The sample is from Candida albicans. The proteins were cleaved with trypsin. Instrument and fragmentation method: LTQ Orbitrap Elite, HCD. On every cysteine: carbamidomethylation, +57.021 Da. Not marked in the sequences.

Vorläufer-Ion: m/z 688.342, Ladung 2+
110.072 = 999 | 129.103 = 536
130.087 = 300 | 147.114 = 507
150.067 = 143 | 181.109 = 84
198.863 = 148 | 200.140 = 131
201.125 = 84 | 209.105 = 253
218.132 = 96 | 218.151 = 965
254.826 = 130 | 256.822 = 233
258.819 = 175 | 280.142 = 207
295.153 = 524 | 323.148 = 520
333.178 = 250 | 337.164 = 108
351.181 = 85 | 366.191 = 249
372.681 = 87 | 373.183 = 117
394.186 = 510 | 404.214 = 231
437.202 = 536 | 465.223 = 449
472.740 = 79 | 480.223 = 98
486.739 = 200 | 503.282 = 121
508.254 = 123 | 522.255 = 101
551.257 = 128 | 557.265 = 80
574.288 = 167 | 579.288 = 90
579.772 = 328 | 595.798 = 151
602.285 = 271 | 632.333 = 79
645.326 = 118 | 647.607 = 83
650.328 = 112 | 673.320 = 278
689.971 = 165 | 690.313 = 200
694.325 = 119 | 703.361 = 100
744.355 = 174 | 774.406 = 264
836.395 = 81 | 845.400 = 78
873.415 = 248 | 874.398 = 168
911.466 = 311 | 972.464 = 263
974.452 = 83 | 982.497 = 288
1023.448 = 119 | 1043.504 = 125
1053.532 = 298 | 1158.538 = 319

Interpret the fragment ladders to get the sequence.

Precursor (2+) at m/z 688.342: neutral mass 1374.669 Da.

Series: y; read from: C-terminus; start: water plus a proton (19.018):
y1 147.114: +128.096 = K
y2 218.151: +71.037 = A
y3 333.178: +115.027 = D
y4 404.214: +71.036 = A
y5 503.282: +99.068 = V
y6 632.333: +129.051 = E
y7 703.361: +71.028 = A
y8 774.406: +71.045 = A
y9 911.466: +137.060 = H
y10 982.497: +71.031 = A
y11 1053.532: +71.035 = A
Whole peptide (MH+) minus the last y ion: 322.14 = residues not identified by this step

Beginning at a proton (1.007), read the b ions from the N-terminus:
b? 323.148: +322.141 = residues not identified by this step
b? 394.186: +71.038 = A
b? 465.223: +71.037 = A
b? 602.285: +137.062 = H
b? 673.320: +71.035 = A
b? 744.355: +71.035 = A
b? 873.415: +129.060 = E
b? 972.464: +99.049 = V
b? 1043.504: +71.040 = A
b? 1158.538: +115.034 = D
Last b ion to whole peptide (MH+, less water): 199.13 = a gap (could be A + K, in either order)

From these steps alone: {322.141}AAHAAEVADAK.

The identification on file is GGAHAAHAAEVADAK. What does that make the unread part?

GGAH accounts for the 322.141 gap (calc. 322.139).
Total: 1374.664 Da calculated, 1374.669 Da from the precursor.

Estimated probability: 99%
Peak labels:
147.114 → y1
218.151 → y2
333.178 → y3
404.214 → y4
503.282 → y5
632.333 → y6
703.361 → y7
774.406 → y8
911.466 → y9
982.497 → y10
1053.532 → y11
595.798 → y12++
323.148 → b4
394.186 → b5
465.223 → b6
602.285 → b7
673.320 → b8
337.164 → b8++
744.355 → b9
372.681 → b9++
873.415 → b10
437.202 → b10++
972.464 → b11
486.739 → b11++
1043.504 → b12
522.255 → b12++
1158.538 → b13
579.772 → b13++
129.103 → y1-H2O
130.087 → y1-NH3
200.140 → y2-H2O
201.125 → y2-NH3
295.153 → a4
366.191 → a5
574.288 → a7
645.326 → a8
845.400 → a10
181.109 → int(AH-CO)
209.105 → int(AH)
280.142 → int(AHA)
351.181 → int(AHAA)
110.072 → imm. H